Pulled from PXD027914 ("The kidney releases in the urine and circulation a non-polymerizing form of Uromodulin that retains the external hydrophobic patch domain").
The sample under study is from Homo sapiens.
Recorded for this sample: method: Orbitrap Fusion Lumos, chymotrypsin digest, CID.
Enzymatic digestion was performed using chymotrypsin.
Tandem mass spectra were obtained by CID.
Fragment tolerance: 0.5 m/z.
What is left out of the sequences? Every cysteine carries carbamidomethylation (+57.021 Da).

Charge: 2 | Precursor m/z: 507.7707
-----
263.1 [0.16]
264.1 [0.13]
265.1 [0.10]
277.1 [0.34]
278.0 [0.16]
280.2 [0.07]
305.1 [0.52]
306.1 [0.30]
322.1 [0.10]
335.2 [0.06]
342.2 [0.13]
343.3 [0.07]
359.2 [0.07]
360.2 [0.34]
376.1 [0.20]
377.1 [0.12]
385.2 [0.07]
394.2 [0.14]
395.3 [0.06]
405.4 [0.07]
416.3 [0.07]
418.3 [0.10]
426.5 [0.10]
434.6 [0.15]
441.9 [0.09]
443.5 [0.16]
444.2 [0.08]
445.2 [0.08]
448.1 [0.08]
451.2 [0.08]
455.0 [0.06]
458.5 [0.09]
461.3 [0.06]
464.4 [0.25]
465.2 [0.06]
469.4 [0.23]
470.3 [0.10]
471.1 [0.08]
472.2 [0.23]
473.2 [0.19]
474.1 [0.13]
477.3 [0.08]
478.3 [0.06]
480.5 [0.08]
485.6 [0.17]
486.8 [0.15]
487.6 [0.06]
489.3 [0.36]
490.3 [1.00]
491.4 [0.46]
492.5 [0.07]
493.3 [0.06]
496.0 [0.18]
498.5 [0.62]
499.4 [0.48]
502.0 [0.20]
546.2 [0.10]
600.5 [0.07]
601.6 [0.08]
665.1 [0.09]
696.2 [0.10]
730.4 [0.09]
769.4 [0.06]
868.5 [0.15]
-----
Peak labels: y4 (489.3), y5 +G (546.2), y7 +PS (730.4), b4 (469.4), b7 +GDQ (769.4), b8 +V (868.5), b4-H2O (451.2), prec-H2O++ (498.5)
Matches: {"KRPSGDQVQ": "98%"}
Formula: C41H71N15O15
Precursor mass error: +1.4 ppm
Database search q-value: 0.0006
Source protein: Glutamyl aminopeptidase (ENPEP, Q07075)
Taxon: Homo sapiens
Peptide ends: one end was not made by the enzyme
Stretches of unproven order: K1-R2, P3-S4, D6-Q7